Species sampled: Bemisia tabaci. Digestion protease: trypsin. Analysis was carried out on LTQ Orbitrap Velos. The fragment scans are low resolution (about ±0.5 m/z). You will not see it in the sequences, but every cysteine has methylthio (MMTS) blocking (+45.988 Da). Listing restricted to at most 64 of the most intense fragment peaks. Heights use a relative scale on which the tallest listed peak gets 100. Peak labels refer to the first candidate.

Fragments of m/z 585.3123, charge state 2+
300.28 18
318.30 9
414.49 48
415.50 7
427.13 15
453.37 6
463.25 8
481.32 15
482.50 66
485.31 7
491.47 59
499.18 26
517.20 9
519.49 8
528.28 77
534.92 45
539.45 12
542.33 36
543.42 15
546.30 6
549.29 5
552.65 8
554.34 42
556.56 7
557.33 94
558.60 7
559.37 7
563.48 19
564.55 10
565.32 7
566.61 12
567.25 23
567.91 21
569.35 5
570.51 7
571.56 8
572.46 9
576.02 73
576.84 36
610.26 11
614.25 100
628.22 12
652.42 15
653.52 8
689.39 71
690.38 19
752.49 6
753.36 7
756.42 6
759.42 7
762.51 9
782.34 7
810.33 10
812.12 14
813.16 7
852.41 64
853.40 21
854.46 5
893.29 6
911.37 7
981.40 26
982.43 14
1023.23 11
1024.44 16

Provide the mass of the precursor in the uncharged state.
By the relation M = (m/z − 1.00728) × 2, M is 1168.610 Da.

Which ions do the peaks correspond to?
414.49 [y4], 542.33 [y5 +K], 689.39 [y6 +F], 852.41 [y7 +Y], 981.40 [y8 +E], 491.47 [y8++], 534.92 [y9++ +S], 318.30 [b3 +TSE], 481.32 [b4 +Y], 628.22 [b5 +F], 756.42 [b6 +K], 463.25 [b4-H2O], 610.26 [b5-H2O], 893.29 [b8-NH3], 300.28 [b3-H2O or y3-NH3], 427.13 [b7++ or y7++], 576.02 [p-H2O++], 415.50 [y4 M+1], 543.42 [y5 M+1], 690.38 [y6 M+1], 982.43 [y8 M+1]

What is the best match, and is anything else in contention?
#1 TSEYFKPGLK (confident)

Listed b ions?
b3, b4, b5 and b6.

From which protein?
CD109 antigen (BEMITA_LOCUS9753, A0A9P0CGB8), residues 344 to 353.

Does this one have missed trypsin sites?
Zero missed sites.

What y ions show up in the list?
y4, y5, y6, y7, y8 and y9.